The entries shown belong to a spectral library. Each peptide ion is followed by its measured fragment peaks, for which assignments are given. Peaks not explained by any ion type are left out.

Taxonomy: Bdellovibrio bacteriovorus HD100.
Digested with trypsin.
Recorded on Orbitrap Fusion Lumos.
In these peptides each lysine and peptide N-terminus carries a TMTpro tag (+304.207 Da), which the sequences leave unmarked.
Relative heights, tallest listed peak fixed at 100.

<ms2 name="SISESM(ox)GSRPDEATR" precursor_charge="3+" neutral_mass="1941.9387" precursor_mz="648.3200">
<mzs>175.119 259.139 276.165 347.203 476.247 494.741 505.327 592.361 626.987 688.325 721.401 734.354 790.419 798.876 971.447</mzs>
<intensities>7 2 3 7 12 3 2 2 100 11 4 3 2 3 4</intensities>
<ann>"y1" "y2-17" "y2" "y3" "y4" "y9^2" "b2" "b3" "precursor-64^3" "y6" "b4" "b11^2" "b5-18" "b12^2" "y9-17"</ann>
</ms2>
Certainty: 0.99